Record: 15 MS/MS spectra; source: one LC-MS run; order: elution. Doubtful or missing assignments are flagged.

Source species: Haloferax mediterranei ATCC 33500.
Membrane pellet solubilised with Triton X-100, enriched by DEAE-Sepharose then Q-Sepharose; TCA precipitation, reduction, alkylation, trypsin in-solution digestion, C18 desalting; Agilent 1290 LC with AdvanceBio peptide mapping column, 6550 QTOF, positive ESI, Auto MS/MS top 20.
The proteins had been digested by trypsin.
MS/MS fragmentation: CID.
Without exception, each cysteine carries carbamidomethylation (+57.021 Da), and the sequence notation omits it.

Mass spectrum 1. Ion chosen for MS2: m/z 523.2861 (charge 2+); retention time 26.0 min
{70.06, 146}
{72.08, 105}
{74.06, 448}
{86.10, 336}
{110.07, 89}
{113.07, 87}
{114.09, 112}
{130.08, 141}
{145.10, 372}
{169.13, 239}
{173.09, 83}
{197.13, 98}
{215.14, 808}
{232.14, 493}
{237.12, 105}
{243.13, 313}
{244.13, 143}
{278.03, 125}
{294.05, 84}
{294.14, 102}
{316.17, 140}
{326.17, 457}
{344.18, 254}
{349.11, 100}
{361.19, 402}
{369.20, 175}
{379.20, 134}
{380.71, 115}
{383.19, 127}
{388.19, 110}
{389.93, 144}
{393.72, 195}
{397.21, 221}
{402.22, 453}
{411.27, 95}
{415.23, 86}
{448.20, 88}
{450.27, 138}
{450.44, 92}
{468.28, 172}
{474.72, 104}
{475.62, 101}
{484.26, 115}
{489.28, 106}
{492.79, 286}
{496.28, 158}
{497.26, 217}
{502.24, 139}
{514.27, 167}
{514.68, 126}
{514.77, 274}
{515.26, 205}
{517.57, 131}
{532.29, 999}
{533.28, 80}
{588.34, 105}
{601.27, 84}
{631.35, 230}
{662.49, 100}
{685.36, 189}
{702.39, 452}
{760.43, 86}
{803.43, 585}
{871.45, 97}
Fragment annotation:
y(2)+ +GR: 232.14
y(3)+ +E: 361.19
y(4)+ +K[+43.0058]: 532.29
y(5)+ +V: 631.35
y(5)++: 316.17
y(6)+ +A: 702.39
y(7)+ +T: 803.43
y(7)++: 402.22
b(2)+ +EL: 243.13
b(3)+ +T: 344.18
b(4)+ +A: 415.23
b(8)+: 871.45
y(4)-NH3+: 515.26
y(6)-NH3+: 685.36
y(7)-NH3++: 393.72
b(3)-H2O+: 326.17
b(4)-H2O+: 397.21
b(5)-H2O+: 496.28
a(2)+: 215.14
prec-H2O++: 514.27
prec-NH3++: 514.77
V immonium: 72.08
L/I immonium: 86.10
Candidate: ELTAVK[+43.0058]EGR - fairly confident

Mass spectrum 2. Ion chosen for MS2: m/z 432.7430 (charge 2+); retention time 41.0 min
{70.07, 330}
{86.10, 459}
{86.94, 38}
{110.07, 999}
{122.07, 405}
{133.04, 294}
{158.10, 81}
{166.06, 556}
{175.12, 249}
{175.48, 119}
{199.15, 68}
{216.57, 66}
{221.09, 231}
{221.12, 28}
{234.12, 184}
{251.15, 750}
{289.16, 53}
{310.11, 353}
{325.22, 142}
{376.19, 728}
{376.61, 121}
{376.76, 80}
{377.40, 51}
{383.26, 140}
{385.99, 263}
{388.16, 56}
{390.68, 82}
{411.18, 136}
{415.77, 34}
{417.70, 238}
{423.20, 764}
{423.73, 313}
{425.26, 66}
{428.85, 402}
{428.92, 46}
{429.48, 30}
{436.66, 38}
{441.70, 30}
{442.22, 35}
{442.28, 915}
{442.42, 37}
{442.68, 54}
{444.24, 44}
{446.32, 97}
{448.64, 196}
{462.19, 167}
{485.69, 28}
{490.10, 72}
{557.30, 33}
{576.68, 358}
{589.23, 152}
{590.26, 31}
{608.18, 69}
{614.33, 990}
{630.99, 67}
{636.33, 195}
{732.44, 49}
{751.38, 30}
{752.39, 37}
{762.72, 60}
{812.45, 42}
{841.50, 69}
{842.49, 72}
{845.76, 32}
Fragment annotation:
y(1)+ +R: 175.12
y(4)+ +PGI: 442.28
y(5)+ +D: 557.30
y(6)+ +G: 614.33
y(7)+ +H: 751.38
y(7)++: 376.19
b(2)+ +IH: 251.15
b(4)+ +GD: 423.20
y(4)-NH3+: 425.26
prec-H2O++: 423.73
internal HGD: 310.11
P immonium: 70.07
L/I immonium: 86.10
H immonium: 110.07
Candidate: IHGDPGIR - fairly confident
Termini: one end was not made by the enzyme

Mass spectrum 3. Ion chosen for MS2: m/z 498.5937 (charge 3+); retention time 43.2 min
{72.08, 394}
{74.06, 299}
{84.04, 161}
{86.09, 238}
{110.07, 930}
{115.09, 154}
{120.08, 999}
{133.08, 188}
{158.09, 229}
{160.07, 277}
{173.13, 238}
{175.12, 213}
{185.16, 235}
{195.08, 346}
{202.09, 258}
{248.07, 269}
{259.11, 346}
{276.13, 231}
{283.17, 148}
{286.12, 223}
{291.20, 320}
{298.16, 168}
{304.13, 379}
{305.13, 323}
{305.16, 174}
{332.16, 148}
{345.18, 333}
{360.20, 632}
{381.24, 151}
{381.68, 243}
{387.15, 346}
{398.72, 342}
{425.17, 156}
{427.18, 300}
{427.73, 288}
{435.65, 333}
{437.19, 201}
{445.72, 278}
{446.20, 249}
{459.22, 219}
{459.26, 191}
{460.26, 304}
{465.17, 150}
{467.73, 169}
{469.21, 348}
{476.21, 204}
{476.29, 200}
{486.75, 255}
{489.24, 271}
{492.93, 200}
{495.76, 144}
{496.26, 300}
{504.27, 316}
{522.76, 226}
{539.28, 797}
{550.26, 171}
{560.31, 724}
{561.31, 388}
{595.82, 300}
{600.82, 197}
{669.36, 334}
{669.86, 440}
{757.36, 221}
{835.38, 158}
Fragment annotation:
y(1)+ +R: 175.12
y(4)+ +GGA: 360.20
y(5)+ +V: 459.26
y(6)+ +T: 560.31
y(8)++ +HV: 398.72
y(10)++ +HG: 495.76
y(11)++ +S: 539.28
y(12)++ +I: 595.82
y(13)++ +F: 669.36
b(2)+ +[+27.9949]-QF: 304.13
b(7)+: 835.38
b(8)++ +V: 467.73
y(1)-NH3+: 158.09
y(10)-H2O++: 486.75
b(2)-H2O+: 286.12
b(8)-NH3++: 459.22
a(2)+: 276.13
V immonium: 72.08
T immonium: 74.06
L/I immonium: 86.09
H immonium: 110.07
F immonium: 120.08
y(13)++ isotope: 669.86
Candidate: [+27.9949]-QFISHGHVTVGGAR - fairly confident

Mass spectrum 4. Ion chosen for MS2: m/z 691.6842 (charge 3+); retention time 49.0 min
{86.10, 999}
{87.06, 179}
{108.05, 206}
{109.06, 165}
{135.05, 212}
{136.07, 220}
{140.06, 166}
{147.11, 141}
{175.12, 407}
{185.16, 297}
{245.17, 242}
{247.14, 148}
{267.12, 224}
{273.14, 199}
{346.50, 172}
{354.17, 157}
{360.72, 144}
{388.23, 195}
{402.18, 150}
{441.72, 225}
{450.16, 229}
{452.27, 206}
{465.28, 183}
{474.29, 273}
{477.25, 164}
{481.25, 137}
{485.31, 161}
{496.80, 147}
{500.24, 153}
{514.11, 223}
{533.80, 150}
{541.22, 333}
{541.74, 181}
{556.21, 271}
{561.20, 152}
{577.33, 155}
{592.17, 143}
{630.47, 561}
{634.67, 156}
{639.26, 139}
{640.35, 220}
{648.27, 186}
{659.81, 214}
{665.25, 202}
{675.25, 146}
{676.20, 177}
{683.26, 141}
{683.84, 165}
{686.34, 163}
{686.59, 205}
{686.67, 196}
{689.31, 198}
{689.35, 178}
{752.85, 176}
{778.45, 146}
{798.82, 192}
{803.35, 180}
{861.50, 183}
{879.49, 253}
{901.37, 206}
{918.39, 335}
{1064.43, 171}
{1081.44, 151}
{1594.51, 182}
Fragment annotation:
y(1)+ +R: 175.12
y(3)+ +VN: 388.23
y(6)+ +GED: 689.31
y(7)+ +N: 803.35
y(7)++: 402.18
y(8)+ +D: 918.39
y(9)+ +Y: 1081.44
y(9)++: 541.22
b(4)+: 465.28
b(7)+ +K[+43.0058]AA: 778.45
b(8)+ +T: 879.49
b(9)++ +L: 496.80
y(8)-NH3+: 901.37
y(9)-NH3+: 1064.43
b(8)-H2O+: 861.50
b(12)-H2O++: 683.84
internal YDNG: 450.16
internal THK[+43.0058]A: 481.25
L/I immonium: 86.10
N immonium: 87.06
Y immonium: 136.07
Candidate: LLTHK[+43.0058]AATLYDNGEDVNR - doubtful

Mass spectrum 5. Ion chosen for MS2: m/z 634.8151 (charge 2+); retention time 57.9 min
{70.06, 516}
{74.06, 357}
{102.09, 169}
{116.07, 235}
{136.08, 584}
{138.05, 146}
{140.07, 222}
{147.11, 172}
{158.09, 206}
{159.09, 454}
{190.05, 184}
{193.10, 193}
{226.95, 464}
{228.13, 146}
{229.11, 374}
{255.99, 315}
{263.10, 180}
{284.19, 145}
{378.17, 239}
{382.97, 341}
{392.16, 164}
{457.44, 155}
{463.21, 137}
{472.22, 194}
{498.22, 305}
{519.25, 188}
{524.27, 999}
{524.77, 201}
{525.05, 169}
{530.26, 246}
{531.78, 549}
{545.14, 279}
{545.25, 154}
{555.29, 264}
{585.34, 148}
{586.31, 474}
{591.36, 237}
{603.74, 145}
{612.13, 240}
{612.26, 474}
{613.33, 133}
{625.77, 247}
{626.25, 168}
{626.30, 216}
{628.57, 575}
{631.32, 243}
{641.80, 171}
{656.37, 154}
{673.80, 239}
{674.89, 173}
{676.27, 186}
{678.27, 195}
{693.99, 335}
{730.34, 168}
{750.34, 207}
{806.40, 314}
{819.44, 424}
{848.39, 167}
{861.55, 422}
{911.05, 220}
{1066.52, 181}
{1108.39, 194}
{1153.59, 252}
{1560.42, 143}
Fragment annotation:
y(5)+: 585.34
y(6)+ +A: 656.37
y(7)+ +Y: 819.44
y(9)++ +PM: 524.27
y(1)-NH3+: 158.09
a(2)+: 193.10
P immonium: 70.06
Y immonium: 136.08
Candidate: GYPMYAAIPER at M+1 - leaning

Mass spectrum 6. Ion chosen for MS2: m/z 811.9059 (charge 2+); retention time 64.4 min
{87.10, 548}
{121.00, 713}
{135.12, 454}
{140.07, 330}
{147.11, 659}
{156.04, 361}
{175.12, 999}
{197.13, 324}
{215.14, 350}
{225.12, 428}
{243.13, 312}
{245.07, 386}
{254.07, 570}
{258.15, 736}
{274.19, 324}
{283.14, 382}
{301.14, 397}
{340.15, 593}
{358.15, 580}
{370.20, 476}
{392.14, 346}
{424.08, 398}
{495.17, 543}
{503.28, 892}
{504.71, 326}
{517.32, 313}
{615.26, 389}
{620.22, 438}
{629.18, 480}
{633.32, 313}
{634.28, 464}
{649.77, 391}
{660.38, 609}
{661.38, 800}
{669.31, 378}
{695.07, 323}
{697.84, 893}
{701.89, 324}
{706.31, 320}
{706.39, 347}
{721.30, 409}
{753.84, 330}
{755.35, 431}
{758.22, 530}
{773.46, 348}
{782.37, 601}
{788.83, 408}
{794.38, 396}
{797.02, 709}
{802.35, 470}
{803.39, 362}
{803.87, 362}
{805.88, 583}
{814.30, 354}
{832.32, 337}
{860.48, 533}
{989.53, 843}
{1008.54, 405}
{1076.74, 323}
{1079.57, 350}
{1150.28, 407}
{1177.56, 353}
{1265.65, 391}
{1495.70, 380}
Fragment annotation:
y(1)+ +R: 175.12
y(2)+ +V: 274.19
y(6)+: 660.38
y(7)+ +I: 773.46
y(8)+ +S: 860.48
y(9)+ +E: 989.53
y(11)+ +EF: 1265.65
y(11)++: 633.32
b(2)+ +EI: 243.13
b(5)+ +DEF: 634.28
b(2)-H2O+: 225.12
b(3)-H2O+: 340.15
b(7)-H2O+: 832.32
a(2)+: 215.14
prec-NH3++: 803.39
internal DEF: 392.14
Candidate: EIDEFESITGK[+43.0058]GVR - leaning

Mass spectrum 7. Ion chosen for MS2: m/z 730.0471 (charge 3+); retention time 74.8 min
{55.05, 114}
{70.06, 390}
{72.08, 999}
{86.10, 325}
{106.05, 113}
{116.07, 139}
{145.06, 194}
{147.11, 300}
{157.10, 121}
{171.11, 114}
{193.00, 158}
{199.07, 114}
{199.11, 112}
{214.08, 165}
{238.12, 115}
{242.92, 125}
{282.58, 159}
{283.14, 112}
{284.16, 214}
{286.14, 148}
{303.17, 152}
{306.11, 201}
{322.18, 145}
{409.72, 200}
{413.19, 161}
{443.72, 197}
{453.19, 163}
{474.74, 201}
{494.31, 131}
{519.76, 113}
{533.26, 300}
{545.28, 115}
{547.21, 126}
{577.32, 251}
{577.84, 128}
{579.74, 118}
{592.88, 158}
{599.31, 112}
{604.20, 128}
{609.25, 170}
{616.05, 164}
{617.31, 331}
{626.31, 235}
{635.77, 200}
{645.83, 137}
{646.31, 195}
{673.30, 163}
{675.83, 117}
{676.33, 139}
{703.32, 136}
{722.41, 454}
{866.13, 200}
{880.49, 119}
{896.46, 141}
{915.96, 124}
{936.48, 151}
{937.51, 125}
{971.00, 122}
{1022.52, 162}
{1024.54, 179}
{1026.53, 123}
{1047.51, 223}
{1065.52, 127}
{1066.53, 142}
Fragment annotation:
y(1)+ +K: 147.11
y(6)+: 722.41
y(8)+ +SA: 880.49
y(9)+ +G: 937.51
y(10)+ +S: 1024.54
b(9)+: 936.48
b(10)+ +E: 1065.52
b(10)++: 533.26
b(12)++ +VS: 626.31
b(10)-H2O+: 1047.51
b(12)-H2O++: 617.31
b(13)-H2O++: 645.83
V immonium: 72.08
L/I immonium: 86.10
Candidate: IADVHADLTEVSGSAGK[+43.0058]SLFK - doubtful or IADVHADLTEVSGSAGKSLFK[+43.0058] - doubtful
Localization is not certain.

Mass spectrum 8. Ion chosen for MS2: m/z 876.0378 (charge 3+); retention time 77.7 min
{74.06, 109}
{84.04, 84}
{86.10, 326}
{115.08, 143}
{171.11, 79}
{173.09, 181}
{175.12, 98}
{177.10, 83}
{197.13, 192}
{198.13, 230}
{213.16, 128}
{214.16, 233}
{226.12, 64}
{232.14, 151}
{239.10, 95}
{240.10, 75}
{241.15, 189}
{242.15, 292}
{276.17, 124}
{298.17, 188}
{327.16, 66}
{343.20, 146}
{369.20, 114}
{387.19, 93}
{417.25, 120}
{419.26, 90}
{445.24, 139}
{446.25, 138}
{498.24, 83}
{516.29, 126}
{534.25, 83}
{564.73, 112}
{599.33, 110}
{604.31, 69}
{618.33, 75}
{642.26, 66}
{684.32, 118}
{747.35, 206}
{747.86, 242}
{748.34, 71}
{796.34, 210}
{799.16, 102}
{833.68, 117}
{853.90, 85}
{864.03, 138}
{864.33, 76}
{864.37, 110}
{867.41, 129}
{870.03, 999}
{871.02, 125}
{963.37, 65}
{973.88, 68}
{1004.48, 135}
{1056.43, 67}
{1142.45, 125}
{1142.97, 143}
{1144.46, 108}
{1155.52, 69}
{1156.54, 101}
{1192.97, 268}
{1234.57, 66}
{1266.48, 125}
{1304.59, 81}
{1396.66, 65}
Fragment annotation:
y(1)+ +R: 175.12
y(2)+ +T: 276.17
y(4)+ +EE: 534.25
y(6)+ +FD: 796.34
y(8)+ +ME: 1056.43
y(16)++: 963.37
y(20)++: 1142.45
y(21)++ +T: 1192.97
b(2)+ +QL: 242.15
b(3)+ +T: 343.20
y(3)-H2O+: 387.19
b(7)-NH3+: 684.32
b(12)-NH3+: 1266.48
a(2)+: 214.16
prec-H2O+++: 870.03
T immonium: 74.06
E-H2O immonium: 84.04
L/I immonium: 86.10
Candidate: QLTGSDVQDMEGLSSMEFDEETR, carrying a sodium ion in place of a proton (+21.982 Da) at an undetermined site - tentative

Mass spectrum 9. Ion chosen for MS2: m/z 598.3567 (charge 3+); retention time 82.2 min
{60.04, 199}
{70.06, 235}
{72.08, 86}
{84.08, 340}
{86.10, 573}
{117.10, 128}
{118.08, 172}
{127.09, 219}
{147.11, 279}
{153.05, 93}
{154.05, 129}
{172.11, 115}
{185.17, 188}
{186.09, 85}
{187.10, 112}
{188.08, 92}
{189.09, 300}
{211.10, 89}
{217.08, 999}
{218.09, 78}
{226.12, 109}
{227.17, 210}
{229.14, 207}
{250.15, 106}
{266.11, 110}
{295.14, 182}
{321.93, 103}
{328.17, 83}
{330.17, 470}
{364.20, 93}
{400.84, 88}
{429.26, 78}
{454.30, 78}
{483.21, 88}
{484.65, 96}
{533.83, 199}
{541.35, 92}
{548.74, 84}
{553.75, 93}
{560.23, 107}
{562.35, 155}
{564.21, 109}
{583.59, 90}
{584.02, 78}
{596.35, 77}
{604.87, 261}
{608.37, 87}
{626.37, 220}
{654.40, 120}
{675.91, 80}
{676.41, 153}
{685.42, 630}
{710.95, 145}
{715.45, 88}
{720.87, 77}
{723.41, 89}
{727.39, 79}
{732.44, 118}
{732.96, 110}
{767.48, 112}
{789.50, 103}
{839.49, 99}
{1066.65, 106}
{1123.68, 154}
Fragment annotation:
y(1)+ +K: 147.11
y(7)+: 685.42
y(10)+ +PLK[+43.0058]: 1066.65
y(10)++: 533.83
y(11)+ +G: 1123.68
y(11)++: 562.35
y(12)++ +Q: 626.37
y(13)++ +V: 675.91
y(14)++ +L: 732.44
b(2)+ +SE: 217.08
b(3)+ +I: 330.17
b(7)+: 727.39
y(8)-NH3+: 839.49
a(1)+: 60.04
a(2)+: 189.09
internal IL: 227.17
internal ILVQ: 454.30
P immonium: 70.06
K-NH3 immonium: 84.08
L/I immonium: 86.10
Candidate: SEILVQGPLK[+43.0058]GGPTILK - doubtful

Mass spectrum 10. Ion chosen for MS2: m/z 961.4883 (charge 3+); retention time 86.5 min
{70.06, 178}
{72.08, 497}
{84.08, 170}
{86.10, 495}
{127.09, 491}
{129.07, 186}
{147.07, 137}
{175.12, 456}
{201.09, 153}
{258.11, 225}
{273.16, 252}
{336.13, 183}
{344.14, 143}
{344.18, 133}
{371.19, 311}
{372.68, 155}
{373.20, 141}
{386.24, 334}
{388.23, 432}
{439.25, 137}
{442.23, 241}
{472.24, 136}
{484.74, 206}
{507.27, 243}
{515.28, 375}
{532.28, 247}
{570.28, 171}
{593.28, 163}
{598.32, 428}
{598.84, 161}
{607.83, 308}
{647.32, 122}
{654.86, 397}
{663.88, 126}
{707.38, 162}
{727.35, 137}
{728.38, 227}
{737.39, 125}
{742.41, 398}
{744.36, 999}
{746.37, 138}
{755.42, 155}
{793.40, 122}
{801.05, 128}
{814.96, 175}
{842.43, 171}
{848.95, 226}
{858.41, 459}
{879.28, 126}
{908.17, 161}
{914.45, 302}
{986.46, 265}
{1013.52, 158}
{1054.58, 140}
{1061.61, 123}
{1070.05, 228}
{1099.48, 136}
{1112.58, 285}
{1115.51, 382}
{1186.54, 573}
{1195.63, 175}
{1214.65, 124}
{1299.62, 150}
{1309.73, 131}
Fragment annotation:
y(1)+ +R: 175.12
y(3)+ +NV: 388.23
y(5)+ +GS: 532.28
y(6)+ +D: 647.32
y(7)+ +P: 744.36
y(7)++: 372.68
y(8)+ +N: 858.41
y(9)+ +Q: 986.46
y(10)+ +E: 1115.51
y(11)+ +A: 1186.54
y(12)+ +L: 1299.62
b(2)+ +TK[+43.0058]: 273.16
b(3)+ +I: 386.24
b(4)+ +E: 515.28
b(6)+ +QV: 742.41
b(8)+ +GD: 914.45
b(9)+ +V: 1013.52
b(9)++: 507.27
b(10)+ +V: 1112.58
b(12)++ +TL: 663.88
b(13)++ +E: 728.38
b(15)++ +QL: 848.95
b(19)++: 1070.05
y(9)-H2O++: 484.74
b(11)-H2O+: 1195.63
b(11)-H2O++: 598.32
b(12)-H2O++: 654.86
internal AE: 201.09
internal EQ: 258.11
internal TLE: 344.18
internal IEQ: 371.19
internal EQLA: 442.23
internal TLEQ: 472.24
P immonium: 70.06
V immonium: 72.08
L/I immonium: 86.10
Candidate: TK[+43.0058]IEQVGDVVTLEQLAEQNPDGSNVR - tentative or [+43.0058]-TKIEQVGDVVTLEQLAEQNPDGSNVR - doubtful
Localization is not certain.

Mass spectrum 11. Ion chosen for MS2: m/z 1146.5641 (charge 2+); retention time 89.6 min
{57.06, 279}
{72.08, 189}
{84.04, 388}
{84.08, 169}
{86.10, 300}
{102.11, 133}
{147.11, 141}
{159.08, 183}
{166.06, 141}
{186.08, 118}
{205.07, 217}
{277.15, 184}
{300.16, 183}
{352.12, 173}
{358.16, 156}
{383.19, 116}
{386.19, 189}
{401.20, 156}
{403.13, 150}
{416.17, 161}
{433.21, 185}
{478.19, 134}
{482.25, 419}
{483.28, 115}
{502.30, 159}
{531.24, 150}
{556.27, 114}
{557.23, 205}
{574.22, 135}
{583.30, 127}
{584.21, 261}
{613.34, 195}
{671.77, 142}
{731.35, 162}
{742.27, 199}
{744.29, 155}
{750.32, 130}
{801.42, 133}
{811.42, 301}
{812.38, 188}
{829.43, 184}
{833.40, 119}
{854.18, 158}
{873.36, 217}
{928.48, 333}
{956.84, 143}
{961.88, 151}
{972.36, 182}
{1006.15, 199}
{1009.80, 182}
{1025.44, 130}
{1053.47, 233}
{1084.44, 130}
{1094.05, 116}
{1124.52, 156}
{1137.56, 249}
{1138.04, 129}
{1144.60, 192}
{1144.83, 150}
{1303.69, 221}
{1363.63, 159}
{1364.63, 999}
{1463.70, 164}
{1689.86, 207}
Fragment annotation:
y(4)+: 502.30
y(7)+ +SED: 833.40
y(9)+ +GY: 1053.47
y(12)+ +PVN[+0.9840]: 1364.63
y(13)+ +V: 1463.70
b(3)+ +GEL: 300.16
b(4)+ +T: 401.20
b(8)+: 829.43
b(4)-H2O+: 383.19
b(5)-H2O+: 482.25
b(8)-H2O+: 811.42
a(2)+: 159.08
prec-H2O++: 1137.56
prec-NH3++: 1138.04
V immonium: 72.08
E-H2O immonium: 84.04
L/I immonium: 86.10
Candidate: GELTVTDIVPVN[+0.9840]GYSEDDVLR - fairly confident

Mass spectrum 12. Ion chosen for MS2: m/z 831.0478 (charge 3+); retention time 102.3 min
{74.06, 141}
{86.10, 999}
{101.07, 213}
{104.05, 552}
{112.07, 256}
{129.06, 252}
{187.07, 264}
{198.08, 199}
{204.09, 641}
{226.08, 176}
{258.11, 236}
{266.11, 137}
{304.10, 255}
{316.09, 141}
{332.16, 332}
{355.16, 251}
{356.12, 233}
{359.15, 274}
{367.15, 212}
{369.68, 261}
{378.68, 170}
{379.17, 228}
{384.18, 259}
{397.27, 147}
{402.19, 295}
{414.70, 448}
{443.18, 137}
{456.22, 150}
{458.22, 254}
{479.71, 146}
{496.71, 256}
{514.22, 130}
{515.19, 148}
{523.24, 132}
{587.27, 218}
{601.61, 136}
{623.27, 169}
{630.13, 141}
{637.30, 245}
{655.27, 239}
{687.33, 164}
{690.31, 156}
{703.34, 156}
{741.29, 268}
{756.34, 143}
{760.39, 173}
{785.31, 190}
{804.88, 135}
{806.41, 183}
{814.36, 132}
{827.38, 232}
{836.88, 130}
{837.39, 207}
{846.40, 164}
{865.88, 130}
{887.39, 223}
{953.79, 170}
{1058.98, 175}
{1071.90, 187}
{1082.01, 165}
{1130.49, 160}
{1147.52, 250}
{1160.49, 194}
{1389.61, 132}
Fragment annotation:
y(2)+ +NA: 204.09
y(3)+ +Q: 332.16
y(6)+ +QTE: 690.31
y(10)+: 1147.52
b(3)+ +EK[+43.0058]T: 402.19
b(6)+ +PEQ: 756.34
b(6)++: 378.68
b(7)+ +A: 827.38
b(9)++ +MS: 523.24
b(10)+ +D: 1160.49
b(11)++ +L: 637.30
y(2)-NH3+: 187.07
y(10)-NH3+: 1130.49
b(3)-H2O+: 384.18
b(6)-H2O++: 369.68
b(9)-H2O++: 514.22
internal PEQ: 355.16
L/I immonium: 86.10
Q immonium: 101.07
M immonium: 104.05
Candidate: EK[+43.0058]TPEQAMSDLASQLEQTEQNA - doubtful

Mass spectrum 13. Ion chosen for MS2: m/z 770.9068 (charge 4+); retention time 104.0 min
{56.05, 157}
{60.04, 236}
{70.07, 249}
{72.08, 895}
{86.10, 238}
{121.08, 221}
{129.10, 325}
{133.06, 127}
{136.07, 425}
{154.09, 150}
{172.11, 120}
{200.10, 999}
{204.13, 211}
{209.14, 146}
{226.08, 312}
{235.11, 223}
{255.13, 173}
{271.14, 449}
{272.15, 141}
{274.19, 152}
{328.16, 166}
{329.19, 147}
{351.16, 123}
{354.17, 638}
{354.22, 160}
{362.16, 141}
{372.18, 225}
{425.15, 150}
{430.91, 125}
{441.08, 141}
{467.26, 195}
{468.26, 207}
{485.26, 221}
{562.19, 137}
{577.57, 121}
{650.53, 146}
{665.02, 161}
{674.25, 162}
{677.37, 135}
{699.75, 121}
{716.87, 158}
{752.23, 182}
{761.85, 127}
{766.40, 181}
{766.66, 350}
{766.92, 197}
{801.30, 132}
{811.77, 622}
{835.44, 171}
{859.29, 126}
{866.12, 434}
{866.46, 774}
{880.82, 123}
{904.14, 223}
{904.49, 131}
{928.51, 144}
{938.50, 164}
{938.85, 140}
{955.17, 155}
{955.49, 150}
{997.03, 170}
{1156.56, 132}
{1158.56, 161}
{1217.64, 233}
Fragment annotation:
y(2)+ +GK: 204.13
y(18)++: 928.51
y(19)++ +H: 997.03
y(19)+++: 665.02
y(23)+++: 811.77
y(24)+++ +Y: 866.12
b(2)+ +[+43.0058]-GV: 200.10
b(3)+ +A: 271.14
b(4)+ +T: 372.18
b(5)+ +L: 485.26
y(1)-H2O+: 129.10
y(5)-H2O++: 272.15
b(4)-H2O+: 354.17
b(5)-H2O+: 467.26
a(2)+: 172.11
prec-H2O++++: 766.40
prec-NH3++++: 766.66
P immonium: 70.07
V immonium: 72.08
L/I immonium: 86.10
Y immonium: 136.07
y(24)+++ isotope: 866.46
Candidate: [+43.0058]-GVATLYPETIHIVTLADTGVEKPADLEGK - doubtful

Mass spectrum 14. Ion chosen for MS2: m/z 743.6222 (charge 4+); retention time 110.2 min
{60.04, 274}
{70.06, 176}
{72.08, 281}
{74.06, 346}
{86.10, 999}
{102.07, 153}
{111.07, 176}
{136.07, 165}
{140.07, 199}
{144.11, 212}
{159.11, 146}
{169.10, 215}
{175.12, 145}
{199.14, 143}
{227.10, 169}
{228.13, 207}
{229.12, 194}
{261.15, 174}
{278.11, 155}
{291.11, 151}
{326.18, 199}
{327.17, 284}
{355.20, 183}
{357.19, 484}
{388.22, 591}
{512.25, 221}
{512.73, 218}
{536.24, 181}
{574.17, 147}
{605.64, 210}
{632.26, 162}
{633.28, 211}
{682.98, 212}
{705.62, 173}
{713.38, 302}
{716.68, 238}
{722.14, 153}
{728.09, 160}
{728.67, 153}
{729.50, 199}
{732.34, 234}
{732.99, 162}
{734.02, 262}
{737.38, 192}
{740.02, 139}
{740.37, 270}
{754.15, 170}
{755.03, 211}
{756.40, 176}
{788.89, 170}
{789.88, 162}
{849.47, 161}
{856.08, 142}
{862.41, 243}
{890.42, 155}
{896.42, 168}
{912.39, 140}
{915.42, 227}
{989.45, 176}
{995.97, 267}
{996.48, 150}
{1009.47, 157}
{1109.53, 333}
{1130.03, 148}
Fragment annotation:
y(1)++ +K: 74.06
y(4)+ +PSG: 388.22
y(7)+ +PLD: 713.38
y(7)++: 357.19
y(14)++: 732.34
y(15)++ +I: 788.89
y(19)++: 995.97
b(2)+ +AP: 169.10
b(4)+ +TG: 327.17
b(8)-H2O+: 737.38
S immonium: 60.04
P immonium: 70.06
V immonium: 72.08
L/I immonium: 86.10
Candidate: APTGVEVTPESLDVIAEAEAQLPLDPSGK with a calcium ion in place of two protons (+37.947 Da) (unlocalised) - tentative

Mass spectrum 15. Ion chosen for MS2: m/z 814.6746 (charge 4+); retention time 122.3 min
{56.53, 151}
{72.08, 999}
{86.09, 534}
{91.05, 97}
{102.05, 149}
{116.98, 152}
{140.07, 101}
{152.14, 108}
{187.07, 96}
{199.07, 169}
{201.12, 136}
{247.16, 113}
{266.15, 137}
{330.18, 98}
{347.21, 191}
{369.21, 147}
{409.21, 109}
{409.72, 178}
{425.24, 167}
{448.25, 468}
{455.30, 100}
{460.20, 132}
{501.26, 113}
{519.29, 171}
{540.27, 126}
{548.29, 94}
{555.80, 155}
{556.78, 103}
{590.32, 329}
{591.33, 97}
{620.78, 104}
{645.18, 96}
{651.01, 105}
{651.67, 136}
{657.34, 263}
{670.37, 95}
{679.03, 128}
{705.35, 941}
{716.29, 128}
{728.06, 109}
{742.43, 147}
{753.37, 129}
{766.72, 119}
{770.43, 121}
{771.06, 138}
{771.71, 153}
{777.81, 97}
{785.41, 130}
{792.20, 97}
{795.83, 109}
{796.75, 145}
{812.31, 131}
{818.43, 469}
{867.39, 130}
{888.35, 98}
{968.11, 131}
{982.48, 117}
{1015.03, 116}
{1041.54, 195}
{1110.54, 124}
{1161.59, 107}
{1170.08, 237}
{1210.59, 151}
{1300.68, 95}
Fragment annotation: no assignments
Candidate: unknown